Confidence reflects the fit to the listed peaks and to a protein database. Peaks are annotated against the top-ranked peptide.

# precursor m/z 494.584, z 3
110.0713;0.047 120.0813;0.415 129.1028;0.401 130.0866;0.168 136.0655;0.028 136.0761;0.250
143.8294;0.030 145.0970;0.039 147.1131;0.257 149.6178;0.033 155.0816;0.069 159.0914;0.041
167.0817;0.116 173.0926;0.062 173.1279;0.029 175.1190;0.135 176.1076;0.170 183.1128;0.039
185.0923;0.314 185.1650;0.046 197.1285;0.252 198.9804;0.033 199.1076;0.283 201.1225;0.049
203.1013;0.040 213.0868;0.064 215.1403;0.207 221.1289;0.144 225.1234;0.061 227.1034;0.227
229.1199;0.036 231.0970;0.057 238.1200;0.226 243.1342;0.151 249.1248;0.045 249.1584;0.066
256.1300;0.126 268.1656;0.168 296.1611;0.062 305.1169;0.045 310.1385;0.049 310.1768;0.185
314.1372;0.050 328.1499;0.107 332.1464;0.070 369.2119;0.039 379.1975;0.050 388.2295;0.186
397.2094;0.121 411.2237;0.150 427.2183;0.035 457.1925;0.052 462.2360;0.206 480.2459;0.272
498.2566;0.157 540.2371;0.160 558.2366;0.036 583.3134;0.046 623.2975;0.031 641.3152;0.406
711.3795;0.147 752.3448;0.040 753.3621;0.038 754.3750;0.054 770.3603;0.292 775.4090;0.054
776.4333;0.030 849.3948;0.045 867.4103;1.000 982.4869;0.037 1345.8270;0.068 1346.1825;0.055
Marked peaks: y1-H2O = 129.1028, y1-NH3 = 130.0866, Imm-Y = 136.0761, y1 = 147.1131, a2 = 215.1403, b2-H2O = 225.1234, b2 = 243.1342, b3-H2O = 296.1611, int. PET-H2O = 310.1385, y2 = 310.1768, int. TET-H2O = 314.1372, int. PET = 328.1499, int. TET = 332.1464, b4-H2O = 397.2094, y3 = 411.2237, int. TVPE = 427.2183, int. PETE = 457.1925, b5-H2O = 498.2566, y5 = 641.3152, y6-H2O = 752.3448, y6 = 770.3603, y7-H2O = 849.3948, y7 = 867.4103
Possible peptides:
1) ELATTVPETETYK [0.99]
Mods: none | Formula: C65H104N14O25 | Matched intensity: 46% | Backbone bonds with an ion: 7 of 12 | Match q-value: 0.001 | Residues whose order the peaks leave open: E1-L2, A3-V6, T9-E10

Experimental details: Sample from Verticillium dahliae JR2. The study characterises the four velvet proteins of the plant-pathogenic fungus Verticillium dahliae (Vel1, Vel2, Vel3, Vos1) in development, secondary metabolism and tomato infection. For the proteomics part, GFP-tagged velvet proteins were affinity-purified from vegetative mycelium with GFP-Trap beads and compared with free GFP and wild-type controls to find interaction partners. Sample conditions: strain: JR2; material: mycelium; medium: potato dextrose medium; time: 72 h growth; extract: GFP-Trap affinity pull-down. Digest: trypsin. Instrument of acquisition: Q Exactive HF. Fragments with a clear isotope pattern were recalculated as singly charged ions.